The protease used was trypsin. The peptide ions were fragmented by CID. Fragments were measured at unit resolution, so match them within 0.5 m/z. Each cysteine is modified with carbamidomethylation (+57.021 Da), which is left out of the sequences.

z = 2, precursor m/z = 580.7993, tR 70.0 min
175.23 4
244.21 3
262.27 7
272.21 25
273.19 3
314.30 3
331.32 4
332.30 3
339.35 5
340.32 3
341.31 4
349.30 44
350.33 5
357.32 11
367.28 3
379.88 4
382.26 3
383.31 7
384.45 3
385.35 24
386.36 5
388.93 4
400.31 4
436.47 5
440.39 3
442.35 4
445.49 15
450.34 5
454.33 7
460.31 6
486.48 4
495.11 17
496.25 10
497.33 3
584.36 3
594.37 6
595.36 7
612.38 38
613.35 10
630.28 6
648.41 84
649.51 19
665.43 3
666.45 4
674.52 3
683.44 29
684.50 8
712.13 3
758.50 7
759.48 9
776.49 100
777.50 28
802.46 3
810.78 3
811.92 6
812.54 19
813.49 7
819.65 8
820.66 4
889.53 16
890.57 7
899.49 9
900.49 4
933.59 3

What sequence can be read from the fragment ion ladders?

The precursor appears at m/z 580.7993 with charge 2+; its neutral mass is 1159.584 Da.

y ions: C-terminus first, starting mass water plus a proton (19.018):
y1 175.23: +156.21 = R
y2 262.27: +87.04 = S
y3 349.30: +87.03 = S
y? 648.41: +299.11 = a gap that could be L/I + W
y? 776.49: +128.08 = K/Q
y? 889.53: +113.04 = L/I
From the end of the y ladder to the whole peptide (MH+): 271.06 = a gap that could be D + R

b series read N-terminus first; origin at a proton (1.007):
b? 272.21: +271.20 = a gap that could be D + R
b? 385.35: +113.14 = L/I
b? 612.38: +227.03 = a gap that could be A + R, or K/Q + V, or L/I + N
b? 683.44: +71.06 = A
b? 812.54: +129.10 = E
b? 899.49: +86.95 = S
Beyond the last b ion, up to the whole peptide (MH+, less water): 243.09 = a gap that could be D + K/Q, or E + N, or G + W, or R + S

Joining the ladders at b 612.38 and y 648.41: 99.19 = V

Putting the steps together: {271.20}L(K/Q)VAESSR. This is not a full sequence. L stands for leucine or isoleucine, which have the same mass.

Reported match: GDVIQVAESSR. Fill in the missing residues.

The gap of 271.20 is GDV, calculated 271.117.
Whole peptide: calculated 1159.583 Da, measured 1159.584.

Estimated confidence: confident
Explained peaks:
* 776.49 = y7
* 648.41 = y6
* 349.30 = y3
* 612.38 = b6
* 683.44 = b7
* 777.50 = y7+i
* 272.21 = b3
* 385.35 = b4
* 649.51 = y6+i
* 812.54 = b8
* 495.11 = y9(2+)
* 889.53 = y8
* 445.49 = y8(2+)
* 357.32 = a4
* 613.35 = b6+i
* 759.48 = y7-NH3
* 899.49 = b9
* 684.50 = b7+i
* 890.57 = y8+i
* 813.49 = b8+i
* 595.36 = b6-NH3
* 262.27 = y2
* 758.50 = y7-H2O
* 460.31 = y4-H2O
* 594.37 = b6-H2O
* 386.36 = b4+i
* 350.33 = y3+i
* 666.45 = b7-NH3
* 900.49 = b9+i
* 331.32 = y3-H2O
* 175.23 = y1
* 367.28 = b4-H2O
* 665.43 = b7-H2O